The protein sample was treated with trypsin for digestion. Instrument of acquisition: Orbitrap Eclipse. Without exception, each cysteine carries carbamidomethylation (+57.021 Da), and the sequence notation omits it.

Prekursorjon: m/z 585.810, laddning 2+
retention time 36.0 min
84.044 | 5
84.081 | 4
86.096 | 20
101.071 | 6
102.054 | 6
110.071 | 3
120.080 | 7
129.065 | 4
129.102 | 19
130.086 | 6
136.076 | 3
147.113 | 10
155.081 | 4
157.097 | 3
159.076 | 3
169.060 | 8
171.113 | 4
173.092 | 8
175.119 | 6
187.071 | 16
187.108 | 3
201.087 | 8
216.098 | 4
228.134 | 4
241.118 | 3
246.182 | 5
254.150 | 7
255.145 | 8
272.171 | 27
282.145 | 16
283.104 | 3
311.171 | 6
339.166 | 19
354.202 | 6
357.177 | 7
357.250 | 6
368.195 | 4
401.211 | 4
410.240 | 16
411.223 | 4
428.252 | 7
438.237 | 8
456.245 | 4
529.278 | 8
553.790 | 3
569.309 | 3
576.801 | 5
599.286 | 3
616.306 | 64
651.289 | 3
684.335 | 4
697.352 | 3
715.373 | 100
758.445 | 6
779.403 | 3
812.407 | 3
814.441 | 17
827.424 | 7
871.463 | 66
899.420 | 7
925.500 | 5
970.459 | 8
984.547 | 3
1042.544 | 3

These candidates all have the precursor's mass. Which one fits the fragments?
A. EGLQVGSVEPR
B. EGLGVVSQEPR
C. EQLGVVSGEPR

Option B. Match counts for b and y ions: 6 for A, 12 for B and 3 for C.

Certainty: 0.99
Fragment ions:
84.044  Imm-E-H2O
86.096  Imm-L/I
101.071  Imm-Q
102.054  a1
129.102  int(GV-CO)
157.097  int(GV)
159.076  a2
169.060  b2-H2O
171.113  int(GL)
175.119  y1
187.071  b2
187.108  int(VS)
216.098  int(SQ)
228.134  int(GLG)
255.145  y2-NH3
272.171  y2
282.145  b3-H2O
339.166  b4-H2O
357.177  b4
401.211  y3
428.252  a5
438.237  b5-H2O
456.245  b5
529.278  y4
576.801  precursor-H2O 2+
616.306  y5
715.373  y6
814.441  y7
871.463  y8
984.547  y9